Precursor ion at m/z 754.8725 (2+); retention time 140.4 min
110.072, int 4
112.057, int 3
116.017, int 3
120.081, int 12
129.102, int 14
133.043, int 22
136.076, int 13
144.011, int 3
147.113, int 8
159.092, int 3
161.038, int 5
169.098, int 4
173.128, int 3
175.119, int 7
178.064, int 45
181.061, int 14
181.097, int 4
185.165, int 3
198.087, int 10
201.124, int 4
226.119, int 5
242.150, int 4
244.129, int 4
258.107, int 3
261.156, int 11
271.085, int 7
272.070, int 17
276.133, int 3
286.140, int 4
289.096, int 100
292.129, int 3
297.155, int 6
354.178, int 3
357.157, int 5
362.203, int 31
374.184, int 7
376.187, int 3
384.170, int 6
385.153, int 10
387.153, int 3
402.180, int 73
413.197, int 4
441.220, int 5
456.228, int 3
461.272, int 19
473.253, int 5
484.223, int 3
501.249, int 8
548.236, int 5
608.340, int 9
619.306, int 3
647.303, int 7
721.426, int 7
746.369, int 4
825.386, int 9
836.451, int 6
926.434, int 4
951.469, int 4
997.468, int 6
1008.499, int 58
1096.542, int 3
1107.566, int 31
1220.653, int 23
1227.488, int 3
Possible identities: {"C(cam)QLVGDDLFVTNK": "99%"}
PTMs: carbamidomethylation on C1 | Molecular formula: C65H105N17O22S | Explained intensity: 71% | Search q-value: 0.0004 | Precursor neutral mass: 1507.730 Da | Order not shown by the fragments: C1-Q2
Identified fragments: 289.096 [b2] | 402.180 [b3] | 1008.499 [y9] | 1107.566 [y10] | 362.203 [y3] | 1220.653 [y11] | 133.043 [a1] | 461.272 [y4] | 272.070 [b2-NH3] | 129.102 [y1-H2O] | 120.081 [imm(F)] | 261.156 [y2] | 385.153 [b3-NH3] | 608.340 [y5] | 501.249 [b4] | 147.113 [y1] | 721.426 [y6] | 271.085 [b2-H2O] | 374.184 [a3] | 384.170 [b3-H2O] | 836.451 [y7] | 473.253 [a4] | 951.469 [y8] | 242.150 [QL internal] | 244.129 [y2-NH3] | 201.124 [VT internal] | 173.128 [VT-CO internal] | 376.187 [DLF internal] | 484.223 [b4-NH3] | 387.153 [VGDD internal]

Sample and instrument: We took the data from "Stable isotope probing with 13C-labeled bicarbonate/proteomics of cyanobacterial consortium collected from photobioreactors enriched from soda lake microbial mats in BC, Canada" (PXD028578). Derived from Phormidium sp. OSCR. Experimental condition: material: cell pellet; treatment: 13C-bicarbonate (2% 13C); setting: stirred photobioreactor, 16:8 h light:dark. enzyme=trypsin. The instrument was Q Exactive, and the fragmentation method was HCD.